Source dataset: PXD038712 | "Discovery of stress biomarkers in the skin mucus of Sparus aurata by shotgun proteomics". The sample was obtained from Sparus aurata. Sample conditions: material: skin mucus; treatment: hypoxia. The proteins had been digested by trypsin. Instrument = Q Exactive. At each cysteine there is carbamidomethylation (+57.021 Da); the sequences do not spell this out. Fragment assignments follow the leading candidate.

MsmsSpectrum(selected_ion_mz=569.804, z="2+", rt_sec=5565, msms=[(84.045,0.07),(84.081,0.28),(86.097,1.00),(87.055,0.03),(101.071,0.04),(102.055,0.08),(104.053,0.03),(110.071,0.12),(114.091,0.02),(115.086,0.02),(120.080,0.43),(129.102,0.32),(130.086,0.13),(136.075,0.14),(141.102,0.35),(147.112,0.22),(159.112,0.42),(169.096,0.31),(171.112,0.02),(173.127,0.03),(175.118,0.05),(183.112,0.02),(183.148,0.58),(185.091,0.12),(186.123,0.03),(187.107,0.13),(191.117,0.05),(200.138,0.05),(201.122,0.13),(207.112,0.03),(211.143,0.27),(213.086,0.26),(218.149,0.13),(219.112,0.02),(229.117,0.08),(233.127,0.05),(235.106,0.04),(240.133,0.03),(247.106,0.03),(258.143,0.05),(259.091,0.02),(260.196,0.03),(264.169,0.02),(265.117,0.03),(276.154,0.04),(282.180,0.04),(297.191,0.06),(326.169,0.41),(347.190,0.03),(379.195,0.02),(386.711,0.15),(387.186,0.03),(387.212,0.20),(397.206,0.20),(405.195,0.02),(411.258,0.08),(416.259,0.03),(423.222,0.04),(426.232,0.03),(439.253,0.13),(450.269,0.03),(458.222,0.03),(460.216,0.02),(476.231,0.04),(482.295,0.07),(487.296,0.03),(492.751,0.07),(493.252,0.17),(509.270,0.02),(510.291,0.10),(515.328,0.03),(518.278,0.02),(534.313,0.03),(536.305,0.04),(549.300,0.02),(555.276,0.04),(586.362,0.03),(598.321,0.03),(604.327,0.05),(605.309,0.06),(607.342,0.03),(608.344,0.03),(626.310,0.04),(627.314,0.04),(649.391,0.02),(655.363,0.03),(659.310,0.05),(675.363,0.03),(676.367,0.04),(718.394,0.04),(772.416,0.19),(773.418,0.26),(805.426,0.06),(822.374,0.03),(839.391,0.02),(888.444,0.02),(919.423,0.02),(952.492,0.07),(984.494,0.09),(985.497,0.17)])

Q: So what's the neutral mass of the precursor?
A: First m/z − 1.00728, then × 2: 1137.593 Da.

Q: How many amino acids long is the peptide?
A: 10 residues.

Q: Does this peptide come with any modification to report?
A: No modifications to list.

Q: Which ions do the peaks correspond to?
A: 147.112 = y1 +K | 276.154 = y2 +E | 405.195 = y3 +E | 518.278 = y4 +L | 605.309 = y5 +S | 718.394 = y6 +I | 805.426 = y7 +S | 952.492 = y8 +F | 187.107 = b2 +SV | 129.102 = y1-H2O | 130.086 = y1-NH3 | 258.143 = y2-H2O | 387.186 = y3-H2O | 169.096 = b2-H2O | 159.112 = a2 | 84.045 = immonium E-H2O | 84.081 = immonium K-NH3 | 86.097 = immonium L/I | 102.055 = immonium E | 120.080 = immonium F

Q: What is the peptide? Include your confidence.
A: SVFSISLEEK - 0.99
Likely interfering peptide: APLDIPIPDPAKEEAK, 3+, precursor 568.65. Ions: 218.149 = y2 | 282.180 = b3 | 347.190 = y3 | 397.206 = b4 | 476.231 = y4 | 510.291 = b5 | 604.327 = y5 | 607.342 = b6 | 675.363 = y6 | 772.416 = y7 | 984.494 = y9